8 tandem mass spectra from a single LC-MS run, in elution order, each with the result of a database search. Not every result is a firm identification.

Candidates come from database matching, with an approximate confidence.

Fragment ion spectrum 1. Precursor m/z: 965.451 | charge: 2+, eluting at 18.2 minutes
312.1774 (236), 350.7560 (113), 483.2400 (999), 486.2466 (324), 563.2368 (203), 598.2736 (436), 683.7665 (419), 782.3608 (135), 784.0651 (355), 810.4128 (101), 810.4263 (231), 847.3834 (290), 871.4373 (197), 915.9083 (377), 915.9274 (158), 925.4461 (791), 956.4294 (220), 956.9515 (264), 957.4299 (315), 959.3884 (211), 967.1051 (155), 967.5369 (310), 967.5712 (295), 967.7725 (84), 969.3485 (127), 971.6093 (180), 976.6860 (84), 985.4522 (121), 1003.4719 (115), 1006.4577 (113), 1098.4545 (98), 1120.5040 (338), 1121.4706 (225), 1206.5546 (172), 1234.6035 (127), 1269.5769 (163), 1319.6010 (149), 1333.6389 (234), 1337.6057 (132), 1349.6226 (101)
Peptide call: VHLENMGSHDIVDGNHR
Confidence in the match: 99%
Modified residues: none | Cleavages seen: 9 of 16 | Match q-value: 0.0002 | Measured neutral mass: 1928.887 Da
Interpreted peaks: 312.1774 -> y2, 483.2400 -> y4, 598.2736 -> y5, 810.4263 -> y7, 847.3834 -> y15++, 915.9274 -> y16++, 925.4461 -> y8, 956.4294 -> prec-H2O++, 956.9515 -> prec-NH3++, 1120.5040 -> b10, 1206.5546 -> y11, 1319.6010 -> y12-H2O, 1337.6057 -> y12

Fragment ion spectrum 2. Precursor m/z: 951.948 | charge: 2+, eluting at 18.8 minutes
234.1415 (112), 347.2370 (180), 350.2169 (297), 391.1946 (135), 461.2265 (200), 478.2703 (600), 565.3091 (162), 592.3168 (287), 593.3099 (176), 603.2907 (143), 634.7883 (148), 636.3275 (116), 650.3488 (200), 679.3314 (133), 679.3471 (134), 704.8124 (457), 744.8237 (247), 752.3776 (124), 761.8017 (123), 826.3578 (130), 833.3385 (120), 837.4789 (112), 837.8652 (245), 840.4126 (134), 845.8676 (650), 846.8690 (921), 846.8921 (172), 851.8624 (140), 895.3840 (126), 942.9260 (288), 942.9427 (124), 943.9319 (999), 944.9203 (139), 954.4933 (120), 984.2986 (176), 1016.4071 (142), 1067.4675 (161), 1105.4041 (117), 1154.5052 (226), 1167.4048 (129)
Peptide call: LVHQNSASDDAEASMISK
Confidence in the match: 99%
Modified residues: none | Cleavages seen: 10 of 17 | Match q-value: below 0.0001 | Protein match: Cullin-1 (CUL1, Q13616) | Protein positions: 474-491 | Measured neutral mass: 1901.881 Da
Interpreted peaks: 234.1415 -> y2, 350.2169 -> b3, 478.2703 -> b4, 565.3091 -> y5, 592.3168 -> b5, 636.3275 -> y6, 679.3471 -> b6, 704.8124 -> b14-NH3++, 826.3578 -> b16-H2O++, 845.8676 -> y16++, 895.3840 -> y17++, 942.9427 -> prec-H2O++, 1067.4675 -> b10

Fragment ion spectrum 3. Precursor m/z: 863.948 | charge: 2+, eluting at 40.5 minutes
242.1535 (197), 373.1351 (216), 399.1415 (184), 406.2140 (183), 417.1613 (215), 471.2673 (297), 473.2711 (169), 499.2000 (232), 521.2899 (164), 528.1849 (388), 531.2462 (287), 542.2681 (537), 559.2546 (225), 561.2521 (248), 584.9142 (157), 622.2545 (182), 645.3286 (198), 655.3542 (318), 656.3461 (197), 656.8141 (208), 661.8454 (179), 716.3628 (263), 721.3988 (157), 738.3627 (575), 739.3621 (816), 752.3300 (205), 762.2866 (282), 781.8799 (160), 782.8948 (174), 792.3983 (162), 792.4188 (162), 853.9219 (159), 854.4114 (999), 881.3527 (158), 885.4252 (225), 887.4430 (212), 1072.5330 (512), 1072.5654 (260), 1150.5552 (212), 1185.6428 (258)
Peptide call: YQLHLHESC[Carbamidomethyl]VLSLK
Confidence in the match: 90%
Modified residues: carbamidomethylation on C9 | Cleavages seen: 4 of 13 | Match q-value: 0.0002 | Measured neutral mass: 1725.881 Da
Interpreted peaks: 542.2681 -> b4, 655.3542 -> b5, 661.8454 -> y11++, 781.8799 -> b13-H2O++, 792.4188 -> b6, 1072.5330 -> y9, 1185.6428 -> y10

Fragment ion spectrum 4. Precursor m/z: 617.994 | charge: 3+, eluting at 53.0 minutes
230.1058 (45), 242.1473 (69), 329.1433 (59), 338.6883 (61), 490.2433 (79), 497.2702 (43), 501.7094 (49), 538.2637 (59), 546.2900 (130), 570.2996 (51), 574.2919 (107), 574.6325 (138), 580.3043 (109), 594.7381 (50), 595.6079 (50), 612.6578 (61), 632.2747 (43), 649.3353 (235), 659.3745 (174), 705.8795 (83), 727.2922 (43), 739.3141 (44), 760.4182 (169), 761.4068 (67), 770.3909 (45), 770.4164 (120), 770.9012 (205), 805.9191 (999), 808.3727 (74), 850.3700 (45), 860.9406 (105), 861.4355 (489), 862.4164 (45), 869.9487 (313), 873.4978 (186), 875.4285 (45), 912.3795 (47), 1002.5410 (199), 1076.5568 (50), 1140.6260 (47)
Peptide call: IQAEISAHELTLEELR
Confidence in the match: 99%
Modified residues: none | Cleavages seen: 10 of 15 | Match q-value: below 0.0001 | Protein match: Utrophin (UTRN, P46939) | Protein positions: 1380-1395 | Measured neutral mass: 1850.960 Da
Interpreted peaks: 242.1473 -> b2, 329.1433 -> int(QAE), 490.2433 -> b9++, 546.2900 -> y4, 570.2996 -> y9++, 580.3043 -> y15+++, 649.3353 -> y11++, 659.3745 -> y5, 705.8795 -> y12++, 760.4182 -> y6, 761.4068 -> y13-H2O++, 805.9191 -> y14++, 860.9406 -> y15-H2O++, 861.4355 -> y15-NH3++, 869.9487 -> y15++, 873.4978 -> y7, 1002.5410 -> y8

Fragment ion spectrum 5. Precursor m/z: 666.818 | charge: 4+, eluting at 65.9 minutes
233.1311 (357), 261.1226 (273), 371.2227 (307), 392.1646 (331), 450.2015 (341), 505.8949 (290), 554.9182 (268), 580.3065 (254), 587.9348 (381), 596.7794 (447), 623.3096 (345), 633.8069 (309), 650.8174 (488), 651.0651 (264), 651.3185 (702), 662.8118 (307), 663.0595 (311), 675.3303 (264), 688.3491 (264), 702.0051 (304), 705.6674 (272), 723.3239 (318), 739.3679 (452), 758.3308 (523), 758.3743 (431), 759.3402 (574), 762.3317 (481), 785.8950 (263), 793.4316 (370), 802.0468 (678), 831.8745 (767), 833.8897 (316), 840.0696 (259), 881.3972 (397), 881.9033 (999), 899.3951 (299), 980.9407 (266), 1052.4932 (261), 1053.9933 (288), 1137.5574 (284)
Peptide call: M[Oxidation]LMGLDLLVFAHDHVGHGQSEGER
Confidence in the match: 55%
Alternatives: MLM[Oxidation]GLDLLVFAHDHVGHGQSEGER - 30%
Protein match: Monoglyceride lipase (MGLL, Q99685) | Protein positions: 64-87 | Measured neutral mass: 2663.243 Da
Interpreted peaks for the first candidate: 233.1311 -> a2, 261.1226 -> b2, 392.1646 -> b3, 450.2015 -> y8++, 505.8949 -> y14+++, 554.9182 -> y15+++, 587.9348 -> y16+++, 596.7794 -> y11++, 650.8174 -> prec-CH4SO++++, 651.0651 -> prec-CH4SO++++ isotope, 651.3185 -> prec-CH4SO++++ 2nd isotope, 739.3679 -> y20+++, 758.3308 -> y14++, 758.3743 -> y21+++, 762.3317 -> y7, 802.0468 -> y22+++, 831.8745 -> y15++, 881.3972 -> y16++, 899.3951 -> y8

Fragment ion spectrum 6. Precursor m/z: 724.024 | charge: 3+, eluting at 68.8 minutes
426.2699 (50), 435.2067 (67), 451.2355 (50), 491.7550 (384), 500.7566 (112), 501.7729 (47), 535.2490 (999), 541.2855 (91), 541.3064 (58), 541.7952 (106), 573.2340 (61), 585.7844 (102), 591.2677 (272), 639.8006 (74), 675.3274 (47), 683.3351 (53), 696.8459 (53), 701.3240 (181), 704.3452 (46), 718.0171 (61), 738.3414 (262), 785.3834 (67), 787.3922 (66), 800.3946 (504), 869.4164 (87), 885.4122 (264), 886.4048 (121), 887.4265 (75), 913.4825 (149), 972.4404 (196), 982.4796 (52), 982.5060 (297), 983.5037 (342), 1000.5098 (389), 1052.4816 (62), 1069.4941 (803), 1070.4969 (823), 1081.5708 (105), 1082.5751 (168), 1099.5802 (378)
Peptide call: MAC[Carbamidomethyl]ARPLISVYSEKGESSGK
Confidence in the match: 90%
Modified residues: carbamidomethylation on C3 | Cleavages seen: 5 of 19 | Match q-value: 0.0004 | Protein match: Large ribosomal subunit protein uL4 (RPL4, P36578) | Protein positions: 1-20 | Measured neutral mass: 2169.050 Da
Interpreted peaks: 491.7550 -> b9-H2O++, 500.7566 -> b9++, 541.2855 -> b10-H2O++, 573.2340 -> b5-NH3, 585.7844 -> y11++, 675.3274 -> b12++, 718.0171 -> prec-H2O+++, 800.3946 -> b7, 913.4825 -> b8, 982.5060 -> b9-H2O, 983.5037 -> b9-H2O isotope, 1000.5098 -> b9, 1081.5708 -> b10-H2O, 1099.5802 -> b10
Further peaks fit a co-eluting peptide: KPVTDC[Carbamidomethyl]VISVPSFFTDAER, charge 3, m/z 723.35; its peaks: 426.2699 -> b4, 738.3414 -> y6, 885.4122 -> y7, 972.4404 -> y8, 1069.4941 -> y9

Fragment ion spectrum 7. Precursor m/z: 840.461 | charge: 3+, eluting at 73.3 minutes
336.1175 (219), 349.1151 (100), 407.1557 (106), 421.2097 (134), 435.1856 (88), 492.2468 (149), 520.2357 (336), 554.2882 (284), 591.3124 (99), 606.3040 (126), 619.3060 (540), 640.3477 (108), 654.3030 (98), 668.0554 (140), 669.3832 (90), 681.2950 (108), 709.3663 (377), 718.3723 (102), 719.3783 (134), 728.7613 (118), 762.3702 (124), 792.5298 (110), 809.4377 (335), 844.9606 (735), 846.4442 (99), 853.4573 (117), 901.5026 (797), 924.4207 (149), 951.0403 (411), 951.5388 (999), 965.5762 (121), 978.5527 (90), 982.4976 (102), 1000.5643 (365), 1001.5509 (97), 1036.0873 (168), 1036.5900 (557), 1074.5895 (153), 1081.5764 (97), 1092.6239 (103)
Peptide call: GDYLAVVLATQGHTQVLIHQLSR
Confidence in the match: 90%
Modified residues: none | Cleavages seen: 9 of 22 | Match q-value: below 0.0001 | Protein match: Ribosome biogenesis protein BOP1 (BOP1, Q14137) | Protein positions: 546-568 | Measured neutral mass: 2518.361 Da
Interpreted peaks: 336.1175 -> b3, 520.2357 -> b5, 591.3124 -> a6, 619.3060 -> b6, 640.3477 -> y5, 718.3723 -> b7, 809.4377 -> y14++, 844.9606 -> y15++, 901.5026 -> y16++, 951.0403 -> y17++, 965.5762 -> y8, 1000.5643 -> y18++, 1036.0873 -> y19++, 1092.6239 -> y20++

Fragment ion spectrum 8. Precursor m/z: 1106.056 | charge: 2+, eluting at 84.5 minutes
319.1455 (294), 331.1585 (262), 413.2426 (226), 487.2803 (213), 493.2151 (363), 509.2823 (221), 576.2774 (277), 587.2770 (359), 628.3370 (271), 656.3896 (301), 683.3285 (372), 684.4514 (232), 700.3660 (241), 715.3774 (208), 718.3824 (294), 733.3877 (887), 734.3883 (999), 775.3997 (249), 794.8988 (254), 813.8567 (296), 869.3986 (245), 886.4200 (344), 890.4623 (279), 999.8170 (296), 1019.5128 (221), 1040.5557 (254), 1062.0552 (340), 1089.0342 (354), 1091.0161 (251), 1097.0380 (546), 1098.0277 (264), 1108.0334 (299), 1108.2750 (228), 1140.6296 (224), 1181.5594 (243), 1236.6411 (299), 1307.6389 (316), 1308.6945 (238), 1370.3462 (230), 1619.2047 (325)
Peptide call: QLDFTIGEAFQDLPQFVDK
Confidence in the match: 90%
Modified residues: none | Cleavages seen: 5 of 18 | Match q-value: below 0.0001 | Protein match: Sucrase-isomaltase, intestinal (SI, P14410) | Protein positions: 1266-1284 | Measured neutral mass: 2210.097 Da
Interpreted peaks: 587.2770 -> b5-H2O, 700.3660 -> b6-H2O, 715.3774 -> y6-H2O, 718.3824 -> b6, 733.3877 -> y6, 775.3997 -> b7, 794.8988 -> y14-H2O++, 886.4200 -> b8-H2O, 1097.0380 -> prec-H2O++, 1236.6411 -> y10, 1307.6389 -> y11

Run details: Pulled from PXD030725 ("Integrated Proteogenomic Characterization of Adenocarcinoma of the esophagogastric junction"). The biological source of the sample is Homo sapiens. The sample: material: esophagogastric junction tissue. Enzyme used for proteolysis: trypsin. Analysis was carried out on autoflex.